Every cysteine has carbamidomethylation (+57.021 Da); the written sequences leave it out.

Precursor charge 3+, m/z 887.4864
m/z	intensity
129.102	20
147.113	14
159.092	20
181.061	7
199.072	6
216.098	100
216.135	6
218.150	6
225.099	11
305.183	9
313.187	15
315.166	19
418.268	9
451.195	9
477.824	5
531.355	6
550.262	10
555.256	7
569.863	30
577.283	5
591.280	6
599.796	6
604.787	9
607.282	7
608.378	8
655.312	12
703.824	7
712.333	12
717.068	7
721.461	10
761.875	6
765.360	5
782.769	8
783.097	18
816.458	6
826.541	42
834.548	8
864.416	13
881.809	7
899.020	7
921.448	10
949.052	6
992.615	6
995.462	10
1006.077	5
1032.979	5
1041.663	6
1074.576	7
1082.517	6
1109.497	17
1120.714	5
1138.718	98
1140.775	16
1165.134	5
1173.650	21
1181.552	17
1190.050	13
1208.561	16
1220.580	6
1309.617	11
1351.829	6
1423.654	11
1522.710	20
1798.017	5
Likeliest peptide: SQVPTHDVGPYQNVPSKPVVILSAK (0.99)
Mods: none | Elemental formula: C120H194N32O36 | Share of listed intensity explained: 76% | Bond coverage: 19 of 24 | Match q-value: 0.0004 | Protein: Peptidyl-prolyl cis-trans isomerase A (ppiA, P0AFL5) | Species: Escherichia coli | Neutral mass: 2659.437 Da | Order taken from the database: S1-Q2, P4-T5, P10-Y11, P18-V20
Assignments:
147.11  y1
218.15  y2
305.18  y3
418.27  y4
531.36  y5
826.54  y8
477.82  y9^2+
1041.66  y10
1138.72  y11
569.86  y11^2+
1351.83  y13
899.02  y17^2+
1006.08  y19^2+
1074.58  y20^2+
1173.65  y22^2+
782.77  y22^3+
216.10  b2
315.17  b3
765.36  b7
864.42  b8
921.45  b9
1181.55  b11
591.28  b11^2+
1309.62  b12
655.31  b12^2+
1423.65  b13
712.33  b13^2+
1522.71  b14
761.88  b14^2+
129.10  y1-18
1120.71  y11-18
1165.13  y22-17^2+
199.07  b2-17
703.82  b13-17^2+
881.81  precursor-17^3+
216.14  SK internal
313.19  PSK internal
451.20  PTHD internal
550.26  PTHDV internal
607.28  PTHDVG internal
608.38  PSKPVV internal
783.10  y22^3+ iso1

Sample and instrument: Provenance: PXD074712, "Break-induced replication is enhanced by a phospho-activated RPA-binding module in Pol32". The study's record names Escherichia coli and Saccharomyces cerevisiae. Recorded for this sample: material: recombinant Trx-Pol32 RBM (aa 248-264) fusion protein expressed in E. coli; treatment: in vitro kinase reaction with TAP-tagged Rim11. The proteins underwent trypsin digestion. MS/MS on Orbitrap Exploris 480, fragmentation by HCD.